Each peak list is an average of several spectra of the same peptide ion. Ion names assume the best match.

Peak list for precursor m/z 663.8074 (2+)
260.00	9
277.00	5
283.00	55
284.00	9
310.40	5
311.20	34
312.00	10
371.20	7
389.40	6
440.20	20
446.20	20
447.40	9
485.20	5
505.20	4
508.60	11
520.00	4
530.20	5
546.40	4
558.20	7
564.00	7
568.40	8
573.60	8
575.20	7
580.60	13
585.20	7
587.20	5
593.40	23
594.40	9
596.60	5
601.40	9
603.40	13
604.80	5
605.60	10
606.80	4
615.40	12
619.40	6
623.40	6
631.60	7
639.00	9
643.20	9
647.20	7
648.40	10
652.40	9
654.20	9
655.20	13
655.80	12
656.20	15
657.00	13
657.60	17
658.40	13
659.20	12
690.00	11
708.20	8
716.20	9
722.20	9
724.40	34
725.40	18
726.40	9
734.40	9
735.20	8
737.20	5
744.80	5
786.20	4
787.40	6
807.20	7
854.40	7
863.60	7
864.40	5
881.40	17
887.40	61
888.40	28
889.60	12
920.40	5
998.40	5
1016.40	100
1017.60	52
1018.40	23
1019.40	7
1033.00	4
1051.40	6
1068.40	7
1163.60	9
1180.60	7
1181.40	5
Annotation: y3 389.40 | y4 446.20 | y5 593.40 | y6 724.40 | y7 887.40 | y8 1016.40 | y9 1163.60 | b2 311.20 | b3 440.20 | b4 603.40 | b5 734.40 | b6 881.40 | b9 1180.60 | y3-H2O 371.20 | y8-H2O 998.40 | b4-H2O 585.20 | b7-H2O 920.40 | a2 283.00 | y5+i 594.40 | y6+i 725.40 | y7+i 888.40 | y8+i 1017.60 | b9+i 1181.40
Candidate: YFEYMFGELK (prob. 99%)
PTMs: none; Stretches of unproven order: E8-L9

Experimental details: Derived from Danio rerio. The data were collected using CID fragmentation. Fragment tolerance: 0.5 m/z.